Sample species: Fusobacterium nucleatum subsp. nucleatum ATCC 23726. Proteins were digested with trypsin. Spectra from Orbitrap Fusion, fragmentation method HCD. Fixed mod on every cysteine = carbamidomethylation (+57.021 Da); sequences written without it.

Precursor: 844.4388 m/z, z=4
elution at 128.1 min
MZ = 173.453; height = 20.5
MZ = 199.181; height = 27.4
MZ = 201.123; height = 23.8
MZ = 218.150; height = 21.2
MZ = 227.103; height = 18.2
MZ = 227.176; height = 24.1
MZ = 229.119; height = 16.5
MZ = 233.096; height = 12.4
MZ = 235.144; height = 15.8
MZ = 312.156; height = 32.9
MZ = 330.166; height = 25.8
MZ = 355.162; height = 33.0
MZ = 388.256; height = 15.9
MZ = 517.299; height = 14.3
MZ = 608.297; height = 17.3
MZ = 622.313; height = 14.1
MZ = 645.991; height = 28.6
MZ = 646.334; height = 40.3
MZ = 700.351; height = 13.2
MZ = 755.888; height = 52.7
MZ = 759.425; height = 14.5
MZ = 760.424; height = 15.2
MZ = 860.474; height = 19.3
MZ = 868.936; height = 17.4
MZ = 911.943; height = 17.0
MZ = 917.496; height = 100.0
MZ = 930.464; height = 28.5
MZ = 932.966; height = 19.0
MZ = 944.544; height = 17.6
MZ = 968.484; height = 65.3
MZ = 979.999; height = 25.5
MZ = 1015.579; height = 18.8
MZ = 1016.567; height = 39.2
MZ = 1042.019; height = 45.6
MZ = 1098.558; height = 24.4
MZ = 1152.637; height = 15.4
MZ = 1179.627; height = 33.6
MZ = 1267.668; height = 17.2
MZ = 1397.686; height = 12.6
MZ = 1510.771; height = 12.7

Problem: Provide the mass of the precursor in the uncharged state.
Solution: The calculation (m/z − 1.00728) × 4 returns 3373.726 Da.

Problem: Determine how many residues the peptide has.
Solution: 30 residues in total.

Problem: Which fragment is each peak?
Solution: 199.181 internal IL-CO, 201.123 y2-NH3, 218.150 y2, 227.103 internal PE, 227.176 internal IL, 229.119 internal DI, 355.162 internal PEQ, 388.256 y4, 517.299 y5, 622.313 b16+++, 645.991 b17+++, 755.888 b13++, 759.425 y7, 860.474 y8, 868.936 b15++, 917.496 y9, 932.966 b16++, 968.484 b17++, 1016.567 y10, 1042.019 b18++, 1098.558 b19++, 1179.627 y11, 1397.686 b12, 1510.771 b13

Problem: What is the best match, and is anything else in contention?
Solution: GFREILEGKHDDIPEQAFLYVGTIEEAVAK
Certainty: 99%

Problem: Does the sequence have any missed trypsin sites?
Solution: Yes, 2; the enzyme did not cut after R3 and K9.

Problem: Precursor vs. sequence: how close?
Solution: Calculated m/z: 844.4371; error: +2.0 ppm.